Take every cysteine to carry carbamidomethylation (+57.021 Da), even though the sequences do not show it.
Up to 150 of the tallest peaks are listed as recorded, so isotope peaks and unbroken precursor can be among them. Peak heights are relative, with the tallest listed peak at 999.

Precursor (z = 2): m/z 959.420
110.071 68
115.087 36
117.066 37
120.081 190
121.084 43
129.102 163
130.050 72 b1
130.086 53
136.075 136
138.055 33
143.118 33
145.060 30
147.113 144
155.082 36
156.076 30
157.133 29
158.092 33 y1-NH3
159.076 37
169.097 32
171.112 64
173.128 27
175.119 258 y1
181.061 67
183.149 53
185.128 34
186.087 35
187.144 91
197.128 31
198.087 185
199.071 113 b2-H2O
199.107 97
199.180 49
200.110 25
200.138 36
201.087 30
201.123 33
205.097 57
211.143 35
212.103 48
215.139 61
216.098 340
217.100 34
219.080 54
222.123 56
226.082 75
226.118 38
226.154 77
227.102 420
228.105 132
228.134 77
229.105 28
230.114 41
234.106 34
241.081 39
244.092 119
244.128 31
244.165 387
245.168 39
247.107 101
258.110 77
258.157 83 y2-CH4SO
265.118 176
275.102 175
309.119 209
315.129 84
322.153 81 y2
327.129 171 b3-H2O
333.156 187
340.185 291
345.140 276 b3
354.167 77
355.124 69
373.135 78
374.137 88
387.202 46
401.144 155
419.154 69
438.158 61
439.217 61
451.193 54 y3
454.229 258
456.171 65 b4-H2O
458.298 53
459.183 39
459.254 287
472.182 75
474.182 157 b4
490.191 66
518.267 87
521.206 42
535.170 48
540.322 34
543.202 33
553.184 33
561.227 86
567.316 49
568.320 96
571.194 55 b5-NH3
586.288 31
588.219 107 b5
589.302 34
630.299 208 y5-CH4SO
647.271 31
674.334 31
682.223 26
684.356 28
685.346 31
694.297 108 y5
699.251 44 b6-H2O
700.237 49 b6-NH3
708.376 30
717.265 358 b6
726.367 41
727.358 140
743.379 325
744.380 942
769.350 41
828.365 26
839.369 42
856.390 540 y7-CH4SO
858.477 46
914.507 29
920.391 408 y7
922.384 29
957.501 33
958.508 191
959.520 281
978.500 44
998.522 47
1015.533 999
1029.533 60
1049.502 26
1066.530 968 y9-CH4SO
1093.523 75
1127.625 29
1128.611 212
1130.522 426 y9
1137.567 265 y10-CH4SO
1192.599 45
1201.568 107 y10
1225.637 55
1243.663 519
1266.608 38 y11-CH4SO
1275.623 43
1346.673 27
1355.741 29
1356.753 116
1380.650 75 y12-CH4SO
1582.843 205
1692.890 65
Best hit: (+42.01)-SSQENEAPLPEGWEM(+15.99)R, probability 0.99
Chemical formula: C80H120N22O31S | Calculated monoisotopic mass: 1916.8211 Da | Matched intensity: 29% | Bond coverage: 11 of 15 | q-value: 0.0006 | Protein: Peptidyl-prolyl cis-trans isomerase (LOC118278058, A0A2H1V2T2) | Location: 2-17 | Precursor neutral mass: 1916.825 Da | Order not shown by the fragments: S2-Q3, P8-L9, P10-E11, G12-W13

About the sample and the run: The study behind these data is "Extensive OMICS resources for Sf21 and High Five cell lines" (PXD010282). Species listed for the study: Spodoptera frugiperda and Trichoplusia ni. Sample details: strain: Sf21; material: cells; extract: tryptic peptides, high pH reversed-phase prefractionated; method: MaxQuant Andromeda peak list, HCD FTMS. Protease: trypsin. These are deconvoluted peaks, so an ion of higher charge, the precursor included, can appear at its 1+ m/z.